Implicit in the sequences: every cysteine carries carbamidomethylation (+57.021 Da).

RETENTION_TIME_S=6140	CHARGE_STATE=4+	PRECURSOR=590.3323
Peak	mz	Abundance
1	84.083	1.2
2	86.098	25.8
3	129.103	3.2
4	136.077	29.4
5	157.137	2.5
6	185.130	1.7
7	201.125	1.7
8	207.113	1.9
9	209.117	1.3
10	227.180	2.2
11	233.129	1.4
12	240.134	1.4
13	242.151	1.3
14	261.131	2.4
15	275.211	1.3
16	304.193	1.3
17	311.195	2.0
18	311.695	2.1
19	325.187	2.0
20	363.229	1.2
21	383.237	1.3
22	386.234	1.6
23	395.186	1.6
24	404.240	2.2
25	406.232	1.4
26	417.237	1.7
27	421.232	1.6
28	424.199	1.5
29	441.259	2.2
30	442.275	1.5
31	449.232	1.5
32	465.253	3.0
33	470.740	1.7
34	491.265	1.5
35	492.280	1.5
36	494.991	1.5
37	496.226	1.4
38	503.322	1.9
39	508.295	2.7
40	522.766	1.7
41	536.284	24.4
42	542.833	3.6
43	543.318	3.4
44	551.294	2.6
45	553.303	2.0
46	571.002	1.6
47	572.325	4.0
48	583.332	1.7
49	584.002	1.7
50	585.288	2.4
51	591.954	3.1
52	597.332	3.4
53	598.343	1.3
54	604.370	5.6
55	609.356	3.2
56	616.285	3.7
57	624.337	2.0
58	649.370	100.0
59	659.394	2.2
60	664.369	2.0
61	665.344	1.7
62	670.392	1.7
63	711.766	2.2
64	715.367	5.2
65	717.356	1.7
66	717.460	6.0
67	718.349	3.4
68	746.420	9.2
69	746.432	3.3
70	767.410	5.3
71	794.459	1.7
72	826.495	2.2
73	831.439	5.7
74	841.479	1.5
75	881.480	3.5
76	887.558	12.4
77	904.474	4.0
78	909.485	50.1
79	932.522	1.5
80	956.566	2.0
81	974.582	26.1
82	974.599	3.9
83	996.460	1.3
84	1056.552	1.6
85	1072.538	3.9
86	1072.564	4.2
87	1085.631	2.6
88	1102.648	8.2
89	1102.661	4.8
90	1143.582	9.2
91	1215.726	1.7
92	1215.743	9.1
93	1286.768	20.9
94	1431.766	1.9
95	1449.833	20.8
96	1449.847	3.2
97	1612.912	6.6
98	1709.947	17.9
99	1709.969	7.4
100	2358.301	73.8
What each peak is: y2 +KK (275.21), y4 +VE (503.32), y5 +T (604.37), y6 +L (717.46), y8 +GL (887.56), y9 +S (974.58), y10 +Q (1102.65), y11 +I (1215.73), y12 +A (1286.77), y13 +Y (1449.83), y14 +Y (1612.91), y15 +P (1709.95), b4 (465.25), b4(2+) (233.13), b5 +A (536.28), b6 +I (649.37), b6(2+) (325.19), b7 +P (746.42), b8 +Y (909.49), b9 +Y (1072.54), b10 +A (1143.58), y1-18 (129.10), y3-18 (386.23), y9-18 (956.57), y10-17 (1085.63), y10-17(2+) (543.32), a2 (201.13), prec (2358.30), internal-AI (185.13), internal-IQ (242.15), imm L/I (86.10), imm Y (136.08)
Suggested sequence: DLVHAIPYYAIQSGLLTVEKK
Assignment confidence: very high
Chemical formula: C110H176N26O31
Calculated mass: 2357.2995 Da
Precursor mass error: +0.3 ppm
Share of listed intensity explained: 74%
Cleavages seen: 14 of 20
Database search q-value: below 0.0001
Measured neutral mass: 2357.300 Da
Residues the ladder does not order: D1-H4, G14-L15, V18-E19

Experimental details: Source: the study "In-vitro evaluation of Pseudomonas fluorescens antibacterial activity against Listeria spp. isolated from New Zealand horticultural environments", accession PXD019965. Sample organism: Pseudomonas fluorescens. Conditions of this sample: material: cells; medium: BHI broth; time: 24 h growth; extract: whole-cell lysate, tryptic digest. Enzyme: trypsin. Data were collected on TripleTOF 6600.